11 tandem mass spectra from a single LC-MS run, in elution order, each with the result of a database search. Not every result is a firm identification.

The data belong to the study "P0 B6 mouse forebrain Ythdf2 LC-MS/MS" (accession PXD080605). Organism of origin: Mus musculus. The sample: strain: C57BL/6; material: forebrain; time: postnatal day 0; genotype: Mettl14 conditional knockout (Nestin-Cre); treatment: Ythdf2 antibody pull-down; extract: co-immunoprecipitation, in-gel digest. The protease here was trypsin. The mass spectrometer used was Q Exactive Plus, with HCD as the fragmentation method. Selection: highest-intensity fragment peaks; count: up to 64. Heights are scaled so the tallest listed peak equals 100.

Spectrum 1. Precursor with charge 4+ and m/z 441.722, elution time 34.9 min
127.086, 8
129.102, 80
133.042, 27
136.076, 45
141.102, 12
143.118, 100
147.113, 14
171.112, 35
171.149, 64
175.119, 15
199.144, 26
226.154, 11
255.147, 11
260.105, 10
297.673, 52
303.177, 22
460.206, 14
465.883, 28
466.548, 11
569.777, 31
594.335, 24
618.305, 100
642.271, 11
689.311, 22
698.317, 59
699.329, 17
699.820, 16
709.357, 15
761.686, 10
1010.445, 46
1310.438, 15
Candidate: AVVVC(cam)PKDE(cam)DYKQR
Probability: 0.40
Not ruled out: AVVVC(cam)PKD(cam)EDYKQR (0.30)
The site of the modification is ambiguous.
Annotation, assuming the first:
y1: 175.119
y2: 303.177
y4: 594.335
y4++: 297.673
y5: 709.357
y7: 1010.445
y8++: 569.777
y9++: 618.305
y10++: 698.317
y10+++: 465.883
b2: 171.112
y10-H2O++: 689.311
a2: 143.118
internal VV-CO: 171.149
internal VV: 199.144
internal PK: 226.154
internal VC(cam): 260.105
internal PKDE(cam)D: 642.271
imm. C(cam): 133.042
imm. Y: 136.076

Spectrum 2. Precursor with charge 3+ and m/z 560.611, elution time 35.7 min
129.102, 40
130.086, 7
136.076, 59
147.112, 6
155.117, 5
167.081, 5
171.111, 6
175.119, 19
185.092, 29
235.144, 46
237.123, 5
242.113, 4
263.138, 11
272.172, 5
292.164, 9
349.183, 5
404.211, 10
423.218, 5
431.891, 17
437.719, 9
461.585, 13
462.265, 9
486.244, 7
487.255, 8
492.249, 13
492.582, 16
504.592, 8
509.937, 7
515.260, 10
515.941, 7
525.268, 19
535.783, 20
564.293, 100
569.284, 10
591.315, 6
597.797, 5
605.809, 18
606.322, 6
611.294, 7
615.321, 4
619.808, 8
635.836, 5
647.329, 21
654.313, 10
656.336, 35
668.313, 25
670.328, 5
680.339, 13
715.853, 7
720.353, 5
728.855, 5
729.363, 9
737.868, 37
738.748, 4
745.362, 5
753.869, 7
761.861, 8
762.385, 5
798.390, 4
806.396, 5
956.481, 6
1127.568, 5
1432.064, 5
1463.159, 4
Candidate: (cam)-RGGNRFEPYSNPTK
Probability: 0.20
Not ruled out: RGGNRFE(cam)PYSNPTK (0.10)
The site of the modification is ambiguous.
Annotation, assuming the first:
y1: 147.112
y7: 806.396
y10++: 619.808
b7++: 437.719
b8++: 486.244
b10++: 611.294
b11++: 668.313
y1-H2O: 129.102
y1-NH3: 130.086
imm. Y: 136.076

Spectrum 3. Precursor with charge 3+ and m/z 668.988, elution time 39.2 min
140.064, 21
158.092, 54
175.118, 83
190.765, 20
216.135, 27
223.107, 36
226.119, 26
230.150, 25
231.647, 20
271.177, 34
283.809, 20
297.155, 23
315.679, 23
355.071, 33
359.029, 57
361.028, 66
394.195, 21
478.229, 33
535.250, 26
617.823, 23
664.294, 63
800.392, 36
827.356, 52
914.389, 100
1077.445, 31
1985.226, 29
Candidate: ITKTPQASTYSYE(cam)TSDR
Probability: 0.20
Not ruled out: ITKTPQASTYSYETSD(cam)R (0.20)
The site of the modification is ambiguous.
Annotation, assuming the first:
y1: 175.118
y4: 478.229
y5: 664.294
y6: 827.356
y7: 914.389
y8: 1077.445
y1-NH3: 158.092
internal PQ: 226.119
internal TK: 230.150
internal PQA: 297.155

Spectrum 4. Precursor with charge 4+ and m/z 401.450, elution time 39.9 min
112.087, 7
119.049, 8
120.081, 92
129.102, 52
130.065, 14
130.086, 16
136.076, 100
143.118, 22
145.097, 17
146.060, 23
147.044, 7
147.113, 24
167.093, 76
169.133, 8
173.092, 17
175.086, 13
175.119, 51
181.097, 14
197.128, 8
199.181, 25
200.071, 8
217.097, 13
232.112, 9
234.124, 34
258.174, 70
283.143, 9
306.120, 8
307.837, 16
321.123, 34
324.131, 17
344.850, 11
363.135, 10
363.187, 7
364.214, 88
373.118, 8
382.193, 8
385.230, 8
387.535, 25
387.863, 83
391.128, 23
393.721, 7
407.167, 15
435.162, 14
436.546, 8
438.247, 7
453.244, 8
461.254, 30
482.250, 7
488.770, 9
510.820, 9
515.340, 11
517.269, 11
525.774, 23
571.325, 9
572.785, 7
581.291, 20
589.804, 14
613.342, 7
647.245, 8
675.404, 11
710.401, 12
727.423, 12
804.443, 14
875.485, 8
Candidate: NFYQEH(cam)PDLARR
Probability: 0.70
Not ruled out: n/a
Annotation:
y1: 175.119
y4: 515.340
y4++: 258.174
y6: 727.423
y6++: 364.214
y7++: 461.254
y7+++: 307.837
y8++: 525.774
y9++: 589.804
y3-NH3: 385.230
y5-NH3: 613.342
y9-NH3++: 581.291
b3-H2O: 407.167
a2: 234.124
internal EH(cam)-H2O: 306.120
internal EH(cam): 324.131
imm. R-NH3: 112.087
imm. F: 120.081
imm. Y: 136.076

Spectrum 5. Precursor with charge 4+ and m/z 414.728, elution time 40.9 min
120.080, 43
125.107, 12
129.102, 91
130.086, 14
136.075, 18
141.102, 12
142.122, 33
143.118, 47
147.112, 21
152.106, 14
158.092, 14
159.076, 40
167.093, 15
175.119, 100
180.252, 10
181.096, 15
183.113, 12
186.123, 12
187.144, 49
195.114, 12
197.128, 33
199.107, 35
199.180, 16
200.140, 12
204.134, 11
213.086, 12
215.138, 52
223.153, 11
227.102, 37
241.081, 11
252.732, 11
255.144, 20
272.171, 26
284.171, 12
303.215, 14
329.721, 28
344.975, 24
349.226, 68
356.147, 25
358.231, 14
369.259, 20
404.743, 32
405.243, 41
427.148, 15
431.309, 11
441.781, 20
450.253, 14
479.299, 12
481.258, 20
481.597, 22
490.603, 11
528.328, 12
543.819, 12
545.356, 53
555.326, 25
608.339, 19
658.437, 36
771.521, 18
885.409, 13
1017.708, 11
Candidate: LTPEEEE(cam)ILNKKR
Probability: 0.65
Not ruled out: LTPEEE(cam)EILNKKR (0.05)
The site of the modification is ambiguous.
Annotation, assuming the first:
y1: 175.119
y2: 303.215
y3: 431.309
y4: 545.356
y5: 658.437
y5++: 329.721
y6: 771.521
y7++: 479.299
y8++: 543.819
y9++: 608.339
y11+++: 481.258
b2: 215.138
y1-NH3: 158.092
y4-NH3: 528.328
b2-H2O: 197.128
a2: 187.144
internal PEE: 356.147
y11+++ M+1: 481.597

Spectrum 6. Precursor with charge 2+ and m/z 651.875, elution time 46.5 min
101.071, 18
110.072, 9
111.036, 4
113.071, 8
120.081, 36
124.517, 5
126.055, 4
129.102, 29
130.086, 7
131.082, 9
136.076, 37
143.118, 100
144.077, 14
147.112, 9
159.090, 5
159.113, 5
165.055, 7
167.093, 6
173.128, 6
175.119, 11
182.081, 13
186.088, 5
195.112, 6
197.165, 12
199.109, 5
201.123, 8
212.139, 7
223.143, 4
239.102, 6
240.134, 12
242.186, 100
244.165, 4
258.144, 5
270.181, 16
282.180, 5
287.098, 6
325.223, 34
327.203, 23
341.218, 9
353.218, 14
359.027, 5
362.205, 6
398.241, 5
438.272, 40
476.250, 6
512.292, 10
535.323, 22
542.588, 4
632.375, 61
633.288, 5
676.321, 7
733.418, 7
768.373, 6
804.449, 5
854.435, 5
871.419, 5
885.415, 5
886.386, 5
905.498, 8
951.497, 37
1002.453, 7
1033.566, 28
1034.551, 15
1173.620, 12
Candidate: (cam)-LVGATATPPPPPK
Probability: 0.70
Not ruled out: n/a
Annotation:
y1: 147.112
y2: 244.165
y3: 341.218
y4: 438.272
y5: 535.323
y6: 632.375
y7: 733.418
y9: 905.498
y11: 1033.566
b2: 270.181
b3: 327.203
b4: 398.241
y1-H2O: 129.102
y1-NH3: 130.086
a1: 143.118
a2: 242.186
internal PP: 195.112
internal TP: 199.109

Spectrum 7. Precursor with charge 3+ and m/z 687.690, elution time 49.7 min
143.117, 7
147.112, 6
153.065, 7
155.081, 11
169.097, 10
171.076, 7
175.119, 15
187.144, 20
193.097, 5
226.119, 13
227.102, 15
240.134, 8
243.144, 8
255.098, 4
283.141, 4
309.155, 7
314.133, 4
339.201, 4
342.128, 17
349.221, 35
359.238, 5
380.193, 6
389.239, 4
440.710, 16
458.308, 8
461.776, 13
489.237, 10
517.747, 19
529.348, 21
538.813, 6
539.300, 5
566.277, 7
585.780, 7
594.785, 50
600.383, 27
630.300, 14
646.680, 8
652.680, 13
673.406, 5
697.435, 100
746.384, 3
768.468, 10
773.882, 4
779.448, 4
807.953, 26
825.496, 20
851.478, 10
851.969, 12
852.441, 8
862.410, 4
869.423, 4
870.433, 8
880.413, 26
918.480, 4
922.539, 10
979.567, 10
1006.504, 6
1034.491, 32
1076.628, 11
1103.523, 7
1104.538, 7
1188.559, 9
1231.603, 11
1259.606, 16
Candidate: not identified

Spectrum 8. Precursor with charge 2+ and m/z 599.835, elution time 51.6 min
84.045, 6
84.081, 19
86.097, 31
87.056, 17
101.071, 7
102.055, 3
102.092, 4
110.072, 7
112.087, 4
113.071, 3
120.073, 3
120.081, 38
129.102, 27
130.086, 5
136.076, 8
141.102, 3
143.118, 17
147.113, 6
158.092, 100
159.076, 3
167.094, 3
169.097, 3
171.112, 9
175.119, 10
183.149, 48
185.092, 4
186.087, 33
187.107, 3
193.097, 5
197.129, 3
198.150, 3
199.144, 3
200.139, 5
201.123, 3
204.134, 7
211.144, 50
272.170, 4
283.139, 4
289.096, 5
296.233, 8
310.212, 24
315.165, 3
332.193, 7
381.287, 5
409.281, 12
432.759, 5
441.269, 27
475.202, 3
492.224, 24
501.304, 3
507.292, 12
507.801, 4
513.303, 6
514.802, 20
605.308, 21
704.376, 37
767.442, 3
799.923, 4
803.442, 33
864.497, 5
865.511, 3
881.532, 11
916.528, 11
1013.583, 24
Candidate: (cam)-GAPLVVIC(cam)QGK
Probability: 0.70
Not ruled out: n/a
Annotation:
y1: 147.113
y2: 204.134
y3: 332.193
y4: 492.224
y5: 605.308
y6: 704.376
y7: 803.442
y8: 916.528
y9: 1013.583
y9++: 507.292
b2: 186.087
b3: 283.139
y1-H2O: 129.102
y1-NH3: 130.086
y2-NH3: 187.107
y3-NH3: 315.165
a1: 87.056
a2: 158.092
internal AP-CO: 141.102
internal AP: 169.097
internal PL-CO: 183.149
internal VV: 199.144
internal PL: 211.144
internal C(cam)Q: 289.096
internal PLV: 310.212
internal PLVV: 409.281
imm. Q-NH3: 84.045
imm. K-NH3: 84.081
imm. L/I: 86.097
imm. Q: 101.071

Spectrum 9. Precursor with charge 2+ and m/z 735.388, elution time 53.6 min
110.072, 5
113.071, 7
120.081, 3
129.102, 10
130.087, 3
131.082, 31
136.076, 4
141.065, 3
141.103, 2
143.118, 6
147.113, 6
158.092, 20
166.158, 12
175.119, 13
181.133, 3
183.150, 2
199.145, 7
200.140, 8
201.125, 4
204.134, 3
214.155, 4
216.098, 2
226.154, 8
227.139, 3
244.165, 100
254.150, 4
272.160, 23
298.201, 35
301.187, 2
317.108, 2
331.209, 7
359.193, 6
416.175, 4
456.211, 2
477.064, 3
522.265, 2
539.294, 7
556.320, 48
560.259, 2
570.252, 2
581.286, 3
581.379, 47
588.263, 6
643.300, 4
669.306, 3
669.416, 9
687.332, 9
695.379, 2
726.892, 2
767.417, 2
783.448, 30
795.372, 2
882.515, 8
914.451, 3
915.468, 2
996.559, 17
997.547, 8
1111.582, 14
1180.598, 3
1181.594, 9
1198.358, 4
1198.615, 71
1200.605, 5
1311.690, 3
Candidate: (cam)-TLSDNVNLPQGVR
Probability: 0.75
Not ruled out: n/a
Annotation:
y1: 175.119
y3: 331.209
y5: 556.320
y7: 783.448
y8: 882.515
y9: 996.559
y10: 1111.582
y11: 1198.615
y12: 1311.690
b2: 272.160
b3: 359.193
b5: 588.263
b6: 687.332
b8: 914.451
y1-NH3: 158.092
y5-NH3: 539.294
y11-H2O: 1180.598
y11-NH3: 1181.594
b2-H2O: 254.150
b4-H2O: 456.211
b5-H2O: 570.252
a1: 131.082
a2: 244.165
internal LS: 201.125
internal SDN: 317.108
internal SDNV: 416.175

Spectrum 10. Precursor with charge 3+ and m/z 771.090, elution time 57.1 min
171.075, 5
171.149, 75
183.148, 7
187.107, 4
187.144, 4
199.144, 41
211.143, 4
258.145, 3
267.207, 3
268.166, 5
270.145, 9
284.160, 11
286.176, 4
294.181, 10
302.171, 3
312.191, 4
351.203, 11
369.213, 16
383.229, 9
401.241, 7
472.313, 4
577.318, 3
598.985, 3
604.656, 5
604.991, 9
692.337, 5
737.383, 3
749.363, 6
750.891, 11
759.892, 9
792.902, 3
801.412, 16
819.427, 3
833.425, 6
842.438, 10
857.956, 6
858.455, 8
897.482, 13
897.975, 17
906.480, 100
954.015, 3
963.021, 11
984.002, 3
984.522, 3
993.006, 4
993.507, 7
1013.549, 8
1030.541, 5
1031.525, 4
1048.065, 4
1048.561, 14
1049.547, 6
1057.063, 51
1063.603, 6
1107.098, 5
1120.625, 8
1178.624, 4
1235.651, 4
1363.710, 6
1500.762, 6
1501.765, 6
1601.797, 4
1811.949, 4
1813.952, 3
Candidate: VVSTLPITHQDWLRGKE(cam)FK
Probability: 0.25
Not ruled out: VVSTLPITHQD(cam)WLRGKEFK (0.20); VVSTLPITHQDWLRGKEFK(cam) (0.15); VVSTLPITHQDWLRGK(cam)EFK (0.10)
The site of the modification is ambiguous.
Annotation, assuming the first:
y2: 294.181
y8: 1120.625
y9: 1235.651
y10: 1363.710
y11: 1500.762
y11++: 750.891
y12++: 801.412
y13++: 857.956
y14: 1811.949
y14++: 906.480
y15++: 963.021
y16++: 1013.549
y17++: 1057.063
b2: 199.144
b3: 286.176
y12-NH3++: 792.902
y14-H2O++: 897.482
y14-NH3++: 897.975
y15-H2O++: 954.015
y17-H2O++: 1048.065
b3-H2O: 268.166
b4-H2O: 369.213
b13-NH3++: 737.383
a2: 171.149
internal LP-CO: 183.148
internal VS: 187.107
internal LP: 211.143
internal STL-H2O: 284.160
internal STL: 302.171
internal TLP: 312.191
internal VSTL: 401.241
internal PITHQD: 692.337
y13++ M+1: 858.455
y11 M+1: 1501.765

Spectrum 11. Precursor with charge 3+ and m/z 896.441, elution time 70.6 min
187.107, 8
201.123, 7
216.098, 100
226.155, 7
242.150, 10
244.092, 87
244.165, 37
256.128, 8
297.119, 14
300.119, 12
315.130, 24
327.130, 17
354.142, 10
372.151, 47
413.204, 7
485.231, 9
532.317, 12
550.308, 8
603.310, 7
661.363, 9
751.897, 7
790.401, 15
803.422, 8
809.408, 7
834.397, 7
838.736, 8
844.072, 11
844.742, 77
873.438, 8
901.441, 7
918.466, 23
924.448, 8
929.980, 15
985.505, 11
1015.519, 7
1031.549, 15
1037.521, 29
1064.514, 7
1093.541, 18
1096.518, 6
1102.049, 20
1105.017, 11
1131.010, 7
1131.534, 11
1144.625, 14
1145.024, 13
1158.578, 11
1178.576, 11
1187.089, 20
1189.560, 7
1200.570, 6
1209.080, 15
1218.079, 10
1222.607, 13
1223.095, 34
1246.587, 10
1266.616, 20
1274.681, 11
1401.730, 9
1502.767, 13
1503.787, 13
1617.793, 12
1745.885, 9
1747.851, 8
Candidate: (cam)-DAAGLESQLQDTQELLQEETRQK
Probability: 0.50
Not ruled out: D(cam)AAGLESQLQDTQELLQEETRQK (0.20)
The site of the modification is ambiguous.
Annotation, assuming the first:
y4: 532.317
y5: 661.363
y6: 790.401
y7: 918.466
y8: 1031.549
y9: 1144.625
y11: 1401.730
y12: 1502.767
y12++: 751.897
y13: 1617.793
y13++: 809.408
y14: 1745.885
y14++: 873.438
y15++: 929.980
y17++: 1037.521
y18++: 1102.049
y19++: 1158.578
y20++: 1187.089
y21++: 1222.607
b2: 244.092
b3: 315.130
b4: 372.151
b5: 485.231
y7-NH3: 901.441
y16-NH3++: 985.505
y18-NH3++: 1093.541
y20-NH3++: 1178.576
b3-H2O: 297.119
b4-H2O: 354.142
b9-H2O: 924.448
a2: 216.098
internal QL: 242.150